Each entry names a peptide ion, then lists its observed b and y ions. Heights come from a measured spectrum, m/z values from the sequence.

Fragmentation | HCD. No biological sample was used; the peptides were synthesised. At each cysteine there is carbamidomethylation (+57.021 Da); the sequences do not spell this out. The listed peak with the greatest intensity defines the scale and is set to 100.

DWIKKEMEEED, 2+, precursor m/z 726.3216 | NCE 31
134.04 14 y1
263.09 9 y2
302.11 100 b2
392.13 4 y3
400.72 1 b6++
415.20 11 b3
466.24 1 b7++
521.17 1 y4
530.76 3 b8++
543.29 1 b4
575.77 10 y9++
595.28 11 b9++
652.21 1 y5
659.80 20 b10++
668.81 16 y10++
671.39 4 b5
781.26 1 y6
800.43 8 b6
909.35 14 y7
931.47 5 b7
1037.45 23 y8
1060.51 7 b8
1150.53 12 y9
1189.56 5 b9

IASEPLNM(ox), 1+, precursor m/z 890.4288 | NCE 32
166.05 5 y1
185.13 6 b2
272.16 4 b3
280.10 53 y2
393.18 9 y3
401.20 4 b4
490.23 100 y4
498.26 5 b5
611.34 2 b6
619.28 1 y5
706.31 1 y6
725.38 1 b7

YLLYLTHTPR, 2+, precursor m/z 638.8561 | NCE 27
175.12 6 y1
272.17 17 y2
277.15 100 b2
306.17 2 y5++
362.71 6 y6++
373.22 20 y3
390.24 45 b3
444.24 27 y7++
500.78 85 y8++
510.28 24 y4
553.30 14 b4
557.32 21 y9++
611.33 63 y5
666.39 4 b5
724.41 55 y6
767.43 3 b6
887.47 73 y7
904.49 4 b7
1000.56 63 y8
1005.54 6 b8
1113.64 2 y9

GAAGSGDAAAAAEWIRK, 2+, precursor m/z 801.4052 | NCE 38
129.07 39 b2
147.11 21 y1
200.10 24 b3
257.12 10 b4
303.21 9 y2
344.16 7 b5
416.30 9 y3
472.77 8 y8++
602.38 44 y4
731.42 25 y5
802.46 36 y6
873.49 76 y7
944.53 100 y8
1015.57 84 y9
1086.61 79 y10
1201.63 26 y11
1258.65 47 y12
1345.69 25 y13
1402.71 24 y14

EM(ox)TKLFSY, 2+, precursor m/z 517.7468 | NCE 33
182.08 100 y1
269.11 64 y2
277.09 6 b2
329.18 1 y5++
416.18 3 y3
619.31 3 b5
657.36 11 y5
758.41 15 y6
766.38 3 b6
853.41 1 b7

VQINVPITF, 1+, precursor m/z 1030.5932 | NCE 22
228.13 6 b2
267.13 3 y2
341.22 3 b3
455.26 18 b4
477.27 85 y4
554.33 100 b5
576.34 8 y5
651.38 3 b6
690.38 5 y6
764.47 14 b7
803.47 5 y7
865.51 12 b8

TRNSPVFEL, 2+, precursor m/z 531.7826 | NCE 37
132.10 32 y1
230.12 3 b4++
258.16 5 b2
261.14 4 y2
278.65 16 b5++
328.18 2 b6++
372.20 5 b3
401.71 1 b7++
408.21 1 y3
459.23 30 b4
556.28 4 b5
655.35 100 b6
802.42 42 b7
931.46 20 b8

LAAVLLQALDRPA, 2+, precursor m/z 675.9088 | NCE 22
185.13 15 b2
187.11 100 y2
256.17 30 b3
343.21 25 y3
355.23 51 b4
385.71 1 y7++
442.25 1 y8++
458.24 42 y4
468.32 51 b5
498.80 3 y9++
548.33 6 y10++
571.32 36 y5
581.40 35 b6
582.86 63 b11++
583.85 9 y11++
619.37 1 y12++
631.39 2 b12++
642.36 46 y6
709.46 17 b7
770.42 54 y7
780.50 19 b8
883.50 49 y8
893.58 13 b9
996.58 40 y9
1008.61 8 b10
1095.65 7 y10
1164.71 54 b11
1166.69 7 y11
1237.73 1 y12

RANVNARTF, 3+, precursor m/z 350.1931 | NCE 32
166.09 18 y1
228.15 24 b2
267.13 12 y2
342.19 100 b3
411.22 6 y7++
423.24 9 y3
441.26 17 b4
494.27 32 y4
608.32 25 y5

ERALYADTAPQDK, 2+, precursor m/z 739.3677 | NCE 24
147.11 24 y1
262.14 21 y2
286.15 7 b2
390.20 2 y3
487.25 100 y4
558.29 10 y5
633.34 6 b5
659.34 76 y6
666.31 7 b12++
674.85 56 y12++
704.37 8 b6
774.36 8 y7
819.40 79 b7
845.40 8 y8
920.45 9 b8
991.48 93 b9
1008.46 7 y9
1192.58 8 y11
1216.60 15 b11
1331.62 26 b12

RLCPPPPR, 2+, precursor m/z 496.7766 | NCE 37
175.12 53 y1
233.64 4 y4++
264.14 70 b4++
270.19 5 b2
272.17 14 y2
282.17 8 y5++
312.67 24 b5++
361.19 2 b6++
362.18 4 y6++
369.22 11 y3
430.22 100 b3
466.28 20 y4
527.28 17 b4
563.33 54 y5
624.33 12 b5
721.38 13 b6
723.36 30 y6
818.43 14 b7
836.44 38 y7